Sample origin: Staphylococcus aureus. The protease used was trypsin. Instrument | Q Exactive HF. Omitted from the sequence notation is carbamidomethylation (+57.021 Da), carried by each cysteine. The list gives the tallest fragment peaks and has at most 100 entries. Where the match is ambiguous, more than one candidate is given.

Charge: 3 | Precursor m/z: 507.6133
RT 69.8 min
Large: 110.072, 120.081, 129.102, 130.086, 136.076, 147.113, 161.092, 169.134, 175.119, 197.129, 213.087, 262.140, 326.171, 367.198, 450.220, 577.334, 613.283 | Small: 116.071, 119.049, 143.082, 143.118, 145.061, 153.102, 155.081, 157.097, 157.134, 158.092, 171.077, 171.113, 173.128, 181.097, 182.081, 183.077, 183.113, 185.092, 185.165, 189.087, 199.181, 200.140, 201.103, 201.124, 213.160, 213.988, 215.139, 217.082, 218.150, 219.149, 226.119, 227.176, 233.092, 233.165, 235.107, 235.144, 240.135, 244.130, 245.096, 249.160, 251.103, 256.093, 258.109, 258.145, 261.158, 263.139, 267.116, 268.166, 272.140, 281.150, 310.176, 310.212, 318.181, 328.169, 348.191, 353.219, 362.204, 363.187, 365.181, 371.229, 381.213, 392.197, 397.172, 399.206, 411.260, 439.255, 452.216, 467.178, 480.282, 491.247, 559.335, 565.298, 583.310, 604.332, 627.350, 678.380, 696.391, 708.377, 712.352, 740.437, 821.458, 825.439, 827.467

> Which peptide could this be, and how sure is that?
EKPDLIIVYSTDK (confidence 99%)

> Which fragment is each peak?
147.113: y1 | 262.140: y2 | 363.187: y3 | 450.220: y4 | 613.283: y5 | 712.352: y6 | 825.439: y7 | 258.145: b2 | 583.310: b5 | 696.391: b6 | 129.102: y1-H2O | 130.086: y1-NH3 | 244.130: y2-H2O | 240.135: b2-H2O | 452.216: b4-H2O | 565.298: b5-H2O | 678.380: b6-H2O | 326.171: int PDL | 439.255: int PDLI | 467.178: int YSTD | 136.076: immonium Y